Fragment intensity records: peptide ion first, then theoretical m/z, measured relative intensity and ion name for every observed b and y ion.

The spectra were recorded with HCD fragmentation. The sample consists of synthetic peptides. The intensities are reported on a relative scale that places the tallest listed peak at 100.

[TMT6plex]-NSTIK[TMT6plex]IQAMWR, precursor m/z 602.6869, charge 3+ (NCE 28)
#1 [175.119, 75] "y1"
#2 [501.821, 50] "b5(2+)"
#3 [558.363, 50] "b6(2+)"
#4 [581.342, 50] "y7(2+)"
#5 [622.392, 75] "b7(2+)"
#6 [657.911, 100] "b8(2+)"
#7 [723.431, 100] "b9(2+)"
#8 [731.924, 25] "y10(2+)"
#9 [816.471, 50] "b10(2+)"

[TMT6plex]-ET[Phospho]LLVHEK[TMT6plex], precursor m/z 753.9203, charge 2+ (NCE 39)
#1 [359.213, 47] "b1"
#2 [376.276, 91] "y1"
#3 [505.318, 64] "y2"
#4 [540.227, 9] "b2"
#5 [642.377, 100] "y3"
#6 [653.311, 7] "b3"
#7 [741.446, 53] "y4"
#8 [766.395, 9] "b4"
#9 [854.530, 33] "y5"
#10 [865.463, 8] "b5"
#11 [967.614, 29] "y6"

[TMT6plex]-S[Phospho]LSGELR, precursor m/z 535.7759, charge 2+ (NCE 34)
#1 [175.119, 39] "y1"
#2 [288.203, 100] "y2"
#3 [397.169, 13] "b1"
#4 [417.246, 2] "y3"
#5 [474.267, 7] "y4"
#6 [510.253, 1] "b2"
#7 [561.299, 10] "y5"
#8 [654.306, 2] "b4"
#9 [674.383, 13] "y6"
#10 [783.349, 24] "b5"
#11 [896.433, 4] "b6"

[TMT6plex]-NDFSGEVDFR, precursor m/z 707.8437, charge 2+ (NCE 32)
#1 [175.119, 10] "y1"
#2 [322.187, 100] "y2"
#3 [344.213, 5] "b1"
#4 [437.214, 1] "y3"
#5 [459.240, 18] "b2"
#6 [536.283, 4] "y4"
#7 [606.308, 5] "b3"
#8 [693.341, 5] "b4"
#9 [722.347, 1] "y6"
#10 [750.362, 4] "b5"
#11 [809.379, 2] "y7"
#12 [879.405, 13] "b6"
#13 [956.447, 9] "y8"
#14 [978.473, 4] "b7"
#15 [1071.474, 2] "y9"
#16 [1093.500, 37] "b8"
#17 [1240.568, 2] "b9"

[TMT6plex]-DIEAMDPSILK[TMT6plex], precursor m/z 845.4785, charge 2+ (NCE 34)
#1 [345.197, 24] "b1"
#2 [376.276, 26] "y1"
#3 [458.281, 13] "b2"
#4 [489.360, 18] "y2"
#5 [587.324, 24] "b3"
#6 [602.444, 5] "y3"
#7 [658.361, 19] "b4"
#8 [689.476, 3] "y4"
#9 [786.529, 100] "y5"
#10 [789.401, 13] "b5"
#11 [901.556, 9] "y6"
#12 [904.428, 87] "b6"
#13 [1032.596, 5] "y7"
#14 [1088.513, 4] "b8"
#15 [1103.633, 7] "y8"
#16 [1201.597, 4] "b9"
#17 [1232.676, 5] "y9"
#18 [1314.681, 4] "b10"
#19 [1345.760, 3] "y10"

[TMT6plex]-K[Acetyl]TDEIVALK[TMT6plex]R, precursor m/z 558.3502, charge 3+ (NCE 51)
#1 [175.119, 79] "y1"
#2 [200.642, 1] "b1(2+)"
#3 [251.165, 1] "b2(2+)"
#4 [266.692, 1] "y2(2+)"
#5 [308.679, 4] "b3(2+)"
#6 [358.753, 3] "y4(2+)"
#7 [400.276, 54] "b1"
#8 [408.287, 3] "y5(2+)"
#9 [464.829, 3] "y6(2+)"
#10 [501.323, 17] "b2"
#11 [529.350, 5] "y7(2+)"
#12 [532.377, 5] "y2"
#13 [616.350, 100] "b3"
#14 [637.388, 2] "y9(2+)"
#15 [645.461, 3] "y3"
#16 [716.498, 8] "y4"
#17 [745.393, 77] "b4"
#18 [815.566, 7] "y5"
#19 [858.477, 18] "b5"
#20 [928.651, 2] "y6"
#21 [957.545, 6] "b6"
#22 [1028.583, 3] "b7"
#23 [1057.693, 3] "y7"
#24 [1172.720, 2] "y8"
#25 [1273.768, 3] "y9"

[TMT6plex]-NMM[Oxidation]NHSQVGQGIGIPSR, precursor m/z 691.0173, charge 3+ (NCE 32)
#1 [175.119, 16] "y1"
#2 [262.151, 3] "y2"
#3 [344.213, 3] "b1"
#4 [359.204, 39] "y3"
#5 [437.199, 24] "b5(2+)"
#6 [472.288, 4] "y4"
#7 [475.254, 7] "b2"
#8 [480.715, 36] "b6(2+)"
#9 [529.309, 30] "y5"
#10 [544.744, 41] "b7(2+)"
#11 [594.279, 19] "b8(2+)"
#12 [622.289, 8] "b3"
#13 [622.789, 9] "b9(2+)"
#14 [642.393, 10] "y6"
#15 [668.360, 8] "y13(2+)"
#16 [686.819, 9] "b10(2+)"
#17 [699.415, 40] "y7"
#18 [715.329, 14] "b11(2+)"
#19 [736.332, 18] "b4"
#20 [771.871, 4] "b12(2+)"
#21 [800.382, 10] "b13(2+)"
#22 [827.473, 17] "y8"
#23 [856.924, 3] "b14(2+)"
#24 [873.391, 7] "b5"
#25 [884.495, 100] "y9"
#26 [960.423, 3] "b6"
#27 [983.563, 45] "y10"
#28 [1088.481, 2] "b7"
#29 [1111.622, 31] "y11"
#30 [1198.654, 29] "y12"

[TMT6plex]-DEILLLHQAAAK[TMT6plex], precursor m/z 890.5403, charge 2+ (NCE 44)
#1 [345.197, 28] "b1"
#2 [376.276, 24] "y1"
#3 [447.313, 21] "y2"
#4 [474.240, 80] "b2"
#5 [518.350, 19] "y3"
#6 [532.321, 2] "b7(2+)"
#7 [587.324, 71] "b3"
#8 [589.387, 26] "y4"
#9 [700.408, 100] "b4"
#10 [717.446, 18] "y5"
#11 [718.445, 4] "y11(2+)"
#12 [813.492, 57] "b5"
#13 [854.505, 18] "y6"
#14 [926.576, 25] "b6"
#15 [967.589, 8] "y7"
#16 [1063.635, 3] "b7"
#17 [1080.673, 3] "y8"
#18 [1191.693, 2] "b8"

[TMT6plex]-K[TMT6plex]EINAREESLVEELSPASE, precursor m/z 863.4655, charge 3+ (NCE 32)
#1 [148.060, 12] "y1"
#2 [235.092, 39] "y2"
#3 [306.130, 7] "y3"
#4 [358.739, 2] "b2(2+)"
#5 [403.182, 83] "y4"
#6 [415.281, 1] "b3(2+)"
#7 [472.302, 2] "b4(2+)"
#8 [490.214, 17] "y5"
#9 [585.872, 4] "b6(2+)"
#10 [587.428, 5] "b1"
#11 [650.393, 4] "b7(2+)"
#12 [714.914, 10] "b8(2+)"
#13 [716.471, 4] "b2"
#14 [758.430, 8] "b9(2+)"
#15 [814.972, 21] "b10(2+)"
#16 [829.555, 2] "b3"
#17 [864.506, 25] "b11(2+)"
#18 [929.028, 40] "b12(2+)"
#19 [943.598, 1] "b4"
#20 [993.549, 100] "b13(2+)"
#21 [1050.091, 50] "b14(2+)"
#22 [1093.607, 61] "b15(2+)"
#23 [1142.133, 1] "b16(2+)"
#24 [1177.652, 6] "b17(2+)"

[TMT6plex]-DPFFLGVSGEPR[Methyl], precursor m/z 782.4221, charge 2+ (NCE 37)
#1 [189.135, 19] "y1"
#2 [286.187, 86] "y2"
#3 [345.197, 100] "b1"
#4 [442.250, 6] "b2"
#5 [472.251, 2] "y4"
#6 [559.283, 5] "y5"
#7 [589.318, 14] "b3"
#8 [658.352, 2] "y6"
#9 [715.373, 15] "y7"
#10 [736.387, 20] "b4"
#11 [828.457, 9] "y8"
#12 [849.471, 13] "b5"
#13 [906.492, 16] "b6"
#14 [975.526, 7] "y9"
#15 [1005.561, 5] "b7"
#16 [1092.593, 3] "b8"
#17 [1122.594, 4] "y10"
#18 [1149.614, 2] "b9"
#19 [1219.647, 42] "y11"
#20 [1278.657, 12] "b10"